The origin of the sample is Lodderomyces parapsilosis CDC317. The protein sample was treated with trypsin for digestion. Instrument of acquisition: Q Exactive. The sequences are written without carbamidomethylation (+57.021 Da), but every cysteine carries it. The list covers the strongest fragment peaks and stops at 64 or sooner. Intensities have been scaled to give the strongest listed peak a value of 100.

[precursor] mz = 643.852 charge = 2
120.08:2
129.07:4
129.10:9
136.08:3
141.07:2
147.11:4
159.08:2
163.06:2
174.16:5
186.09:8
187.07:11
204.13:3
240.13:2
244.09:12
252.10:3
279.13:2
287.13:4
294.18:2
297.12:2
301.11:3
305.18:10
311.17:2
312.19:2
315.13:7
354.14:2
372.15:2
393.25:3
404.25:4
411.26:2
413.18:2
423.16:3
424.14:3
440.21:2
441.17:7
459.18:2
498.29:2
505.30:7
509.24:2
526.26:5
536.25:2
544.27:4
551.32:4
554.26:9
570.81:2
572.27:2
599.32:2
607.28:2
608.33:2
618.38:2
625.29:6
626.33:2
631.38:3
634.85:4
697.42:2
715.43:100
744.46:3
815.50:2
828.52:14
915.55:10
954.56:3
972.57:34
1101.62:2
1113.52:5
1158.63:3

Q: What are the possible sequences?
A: AGGEGSIPLTVSAK (high, 99%)

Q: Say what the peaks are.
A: 129.07 b2, 129.10 y1-H2O, 141.07 internal-SA-H2O, 147.11 y1, 159.08 internal-SA, 186.09 b3, 187.07 internal-GE, 244.09 internal-GGE, 287.13 a4, 294.18 internal-PLT-H2O, 297.12 b4-H2O, 301.11 internal-GGEG, 305.18 y3, 312.19 internal-PLT, 315.13 b4, 354.14 b5-H2O, 372.15 b5, 404.25 y4, 411.26 internal-SIPL, 441.17 b6-H2O, 459.18 b6, 498.29 internal-PLTVS, 505.30 y5, 544.27 a7, 554.26 b7-H2O, 570.81 y12-H2O++, 572.27 b7, 618.38 y6, 634.85 precursor-H2O++, 697.42 y7-H2O, 715.43 y7, 828.52 y8, 915.55 y9, 954.56 y10-H2O, 972.57 y10, 1101.62 y11, 1158.63 y12